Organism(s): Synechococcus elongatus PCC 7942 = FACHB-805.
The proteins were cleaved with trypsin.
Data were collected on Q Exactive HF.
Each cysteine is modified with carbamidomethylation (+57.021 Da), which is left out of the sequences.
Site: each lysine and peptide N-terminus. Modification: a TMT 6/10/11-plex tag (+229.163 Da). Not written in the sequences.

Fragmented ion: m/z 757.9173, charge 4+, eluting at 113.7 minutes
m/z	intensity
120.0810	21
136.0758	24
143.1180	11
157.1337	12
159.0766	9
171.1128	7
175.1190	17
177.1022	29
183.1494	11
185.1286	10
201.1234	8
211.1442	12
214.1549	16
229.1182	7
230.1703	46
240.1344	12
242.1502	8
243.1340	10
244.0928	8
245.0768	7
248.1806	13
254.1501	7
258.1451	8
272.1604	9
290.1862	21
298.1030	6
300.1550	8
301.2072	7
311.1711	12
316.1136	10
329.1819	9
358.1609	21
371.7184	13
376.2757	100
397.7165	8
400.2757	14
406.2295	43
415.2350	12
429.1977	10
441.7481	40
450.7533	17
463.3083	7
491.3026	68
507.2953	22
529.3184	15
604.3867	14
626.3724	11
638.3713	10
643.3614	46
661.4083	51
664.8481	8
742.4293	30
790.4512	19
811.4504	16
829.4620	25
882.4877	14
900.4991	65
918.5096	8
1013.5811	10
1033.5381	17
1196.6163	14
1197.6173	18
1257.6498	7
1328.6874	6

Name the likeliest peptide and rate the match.
AVENVSAIEDALIGLSALDQEGLDK (99%)

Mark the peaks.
{"int IG-CO": 143.12, "int AI-CO": 157.13, "int SA": 159.08, "int IG": 171.11, "int AI": 185.13, "int LS": 201.12, "int VE": 229.12, "cleaved tag": 230.17, "int VSA-H2O": 240.13, "int IE": 243.13, "int EN": 244.09, "int ED": 245.08, "int SAI-H2O": 254.15, "int VSA": 258.15, "int SAI": 272.16, "int EDA-H2O": 298.10, "int DAL": 300.16, "b1": 301.21, "int EDA": 316.11, "int GLSA": 329.18, "int IED": 358.16, "y1": 376.28, "b2": 400.28, "int AIED": 429.20, "y6-H2O++": 450.75, "y2": 491.30, "b3": 529.32, "y3": 604.39, "b4": 643.36, "y4": 661.41, "b5": 742.43, "y5": 790.45, "b6-H2O": 811.45, "b6": 829.46, "b7-H2O": 882.49, "b7": 900.50, "y6": 918.51, "b8": 1013.58, "y7": 1033.54, "b10": 1257.65, "b11": 1328.69}

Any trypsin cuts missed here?
No site was missed.

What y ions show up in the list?
y1, y2, y3, y4, y5, y6 and y7.